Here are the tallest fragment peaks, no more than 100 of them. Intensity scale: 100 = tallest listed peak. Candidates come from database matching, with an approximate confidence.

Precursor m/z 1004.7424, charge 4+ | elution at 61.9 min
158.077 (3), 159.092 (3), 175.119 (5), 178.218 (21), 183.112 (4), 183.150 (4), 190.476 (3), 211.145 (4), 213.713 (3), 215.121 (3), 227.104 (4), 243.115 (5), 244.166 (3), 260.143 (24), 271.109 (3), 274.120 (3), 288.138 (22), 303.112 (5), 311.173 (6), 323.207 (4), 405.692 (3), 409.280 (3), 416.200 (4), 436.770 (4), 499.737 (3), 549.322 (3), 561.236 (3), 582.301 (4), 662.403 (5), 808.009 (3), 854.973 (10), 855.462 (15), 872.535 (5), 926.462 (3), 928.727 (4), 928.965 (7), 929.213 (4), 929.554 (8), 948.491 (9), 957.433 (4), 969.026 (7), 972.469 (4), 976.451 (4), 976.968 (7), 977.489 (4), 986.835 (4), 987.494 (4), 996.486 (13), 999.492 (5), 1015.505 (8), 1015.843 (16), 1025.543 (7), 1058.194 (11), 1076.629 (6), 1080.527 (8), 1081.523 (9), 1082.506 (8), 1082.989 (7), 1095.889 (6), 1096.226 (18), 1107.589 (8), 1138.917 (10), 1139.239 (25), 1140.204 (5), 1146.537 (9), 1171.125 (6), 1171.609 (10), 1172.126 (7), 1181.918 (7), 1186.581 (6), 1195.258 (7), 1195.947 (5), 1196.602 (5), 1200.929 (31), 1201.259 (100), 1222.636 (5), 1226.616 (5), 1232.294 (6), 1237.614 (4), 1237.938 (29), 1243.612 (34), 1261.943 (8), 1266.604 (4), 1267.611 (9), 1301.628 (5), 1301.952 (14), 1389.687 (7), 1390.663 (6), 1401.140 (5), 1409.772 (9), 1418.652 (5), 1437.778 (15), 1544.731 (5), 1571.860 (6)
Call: LC[Propionamide]QGEELQSDRDETGAYLIDRDPTYFGPILNFLR
Reliability: fairly confident
Precursor error: -0.4 ppm | Matched intensity: 48% | Protein match: BTB/POZ domain-containing protein KCTD17 (KCTD17, Q8N5Z5) | Observed mass: 4014.940 Da | Stretches of unproven order: S9-T14, G15-Y17, I19-D20, R21-D22, P23-Y25, P28-I29, N31-F32
Labelled peaks:
mz,ion
175.119,y1
260.143,a2
288.138,b2
416.200,b3
436.770,y7^2
549.322,y4
662.403,y5
854.973,y14^2
872.535,y7
929.554,y8
969.026,y16^2
1015.505,y26^3
1015.843,y26^3 M+1
1025.543,y17^2
1058.194,y27^3
1076.629,y9
1095.889,y28^3
1096.226,y28^3 M+1
1138.917,y29^3
1171.125,y20^2
1181.918,y30^3
1200.929,y31^3
1201.259,y31^3 M+1
1243.612,b32^3
1301.628,y33^3
1301.952,y33^3 M+1
1437.778,y12

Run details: Sample from Homo sapiens. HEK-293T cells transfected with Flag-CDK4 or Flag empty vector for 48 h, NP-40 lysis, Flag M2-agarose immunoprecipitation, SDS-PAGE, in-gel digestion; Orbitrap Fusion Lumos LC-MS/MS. Sample conditions: strain: HEK-293T; material: cells; genotype: Flag-CDK4 overexpression; treatment: anti-Flag immunoprecipitation; time: 48 h after transfection; extract: Flag M2-agarose pull-down, SDS-PAGE. Protein digestion was performed with trypsin. Tandem mass spectra were obtained on Orbitrap Fusion Lumos by means of HCD fragmentation.